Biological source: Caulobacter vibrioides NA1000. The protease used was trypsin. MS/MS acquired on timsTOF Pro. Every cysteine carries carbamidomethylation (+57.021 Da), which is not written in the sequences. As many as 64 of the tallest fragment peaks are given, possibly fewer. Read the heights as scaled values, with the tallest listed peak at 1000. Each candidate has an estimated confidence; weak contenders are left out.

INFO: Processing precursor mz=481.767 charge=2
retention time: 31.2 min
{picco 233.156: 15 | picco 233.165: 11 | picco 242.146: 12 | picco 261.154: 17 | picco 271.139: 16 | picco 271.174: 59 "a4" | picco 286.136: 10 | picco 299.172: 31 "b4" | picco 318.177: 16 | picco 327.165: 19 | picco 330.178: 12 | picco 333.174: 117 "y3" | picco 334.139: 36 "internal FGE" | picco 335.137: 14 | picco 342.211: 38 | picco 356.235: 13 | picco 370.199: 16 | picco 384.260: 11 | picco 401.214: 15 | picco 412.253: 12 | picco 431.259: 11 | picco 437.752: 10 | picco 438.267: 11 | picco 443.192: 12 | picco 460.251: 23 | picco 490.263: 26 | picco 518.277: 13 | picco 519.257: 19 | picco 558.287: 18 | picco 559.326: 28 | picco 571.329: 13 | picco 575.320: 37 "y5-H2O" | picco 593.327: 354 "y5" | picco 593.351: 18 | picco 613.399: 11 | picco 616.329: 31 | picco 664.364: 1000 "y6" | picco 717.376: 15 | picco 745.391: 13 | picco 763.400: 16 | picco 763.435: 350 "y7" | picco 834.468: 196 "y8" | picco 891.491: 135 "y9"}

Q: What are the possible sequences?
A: AGAVALFGEK
Probability: 0.99

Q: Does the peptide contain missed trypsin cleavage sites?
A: No site was missed.

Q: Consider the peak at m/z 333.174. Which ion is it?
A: That's y3 at m/z 333.174, in other words the last 3 residues (GEK), charge 1+.

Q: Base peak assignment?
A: The m/z 664.364 peak is y6, meaning the last 6 residues (ALFGEK), charge 1+.

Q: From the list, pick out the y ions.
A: y3, y5, y6, y7, y8 and y9.